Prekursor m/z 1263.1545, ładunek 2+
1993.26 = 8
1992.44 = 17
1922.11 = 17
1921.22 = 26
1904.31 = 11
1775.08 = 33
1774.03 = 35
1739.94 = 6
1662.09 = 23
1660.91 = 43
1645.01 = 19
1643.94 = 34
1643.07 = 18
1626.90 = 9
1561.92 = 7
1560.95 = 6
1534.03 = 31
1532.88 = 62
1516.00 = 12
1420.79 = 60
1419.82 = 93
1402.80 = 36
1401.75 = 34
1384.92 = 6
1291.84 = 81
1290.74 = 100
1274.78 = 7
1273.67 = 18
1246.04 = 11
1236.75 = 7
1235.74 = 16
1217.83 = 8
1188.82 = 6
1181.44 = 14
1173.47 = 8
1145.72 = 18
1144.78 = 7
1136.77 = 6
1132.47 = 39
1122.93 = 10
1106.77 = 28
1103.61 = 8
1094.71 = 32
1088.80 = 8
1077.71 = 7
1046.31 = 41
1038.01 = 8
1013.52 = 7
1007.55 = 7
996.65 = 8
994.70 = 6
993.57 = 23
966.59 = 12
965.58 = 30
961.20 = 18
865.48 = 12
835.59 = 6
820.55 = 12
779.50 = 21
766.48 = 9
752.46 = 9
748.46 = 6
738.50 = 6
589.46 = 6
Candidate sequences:
1. YVGDVAFLQIEPVEGELNYNKK	99%
Error: +3.8 ppm; Share of listed intensity explained: 79%; Protein: Uncharacterized protein (NWMN_1635, A0A0H3KDC8); Taxon: Staphylococcus aureus
Matched peaks: y6 = 779.50, y8 = 965.58, y9 = 1094.71, y11 = 1290.74, y12 = 1419.82, y13 = 1532.88, y14 = 1660.91, y15 = 1774.03, y16 = 1921.22, y16^2 = 961.20, y17^2 = 996.65, y18^2 = 1046.31, y19^2 = 1103.61, y20^2 = 1132.47, b7 = 752.46, b8 = 865.48, b9 = 993.57, b10 = 1106.77, b11 = 1235.74, b14 = 1560.95, y9-17 = 1077.71, y11-17 = 1273.67, y12-17 = 1402.80, y14-17 = 1643.94, b10-18 = 1088.80, b11-18 = 1217.83, y8 M+1 = 966.59, b9 M+1 = 994.70, b11 M+1 = 1236.75, y11-17 M+1 = 1274.78, y11 M+1 = 1291.84, y12 M+1 = 1420.79, y13 M+1 = 1534.03, y14-17 M+1 = 1645.01, y14 M+1 = 1662.09, y15 M+1 = 1775.08, y16 M+1 = 1922.11

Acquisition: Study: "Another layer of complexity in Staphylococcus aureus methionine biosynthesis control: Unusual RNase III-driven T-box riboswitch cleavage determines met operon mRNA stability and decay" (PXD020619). Organism of origin: Staphylococcus aureus subsp. aureus str. Newman. The protease used was trypsin. The method of fragmentation was CID. Fragments were measured at unit resolution, so match them within 0.5 m/z.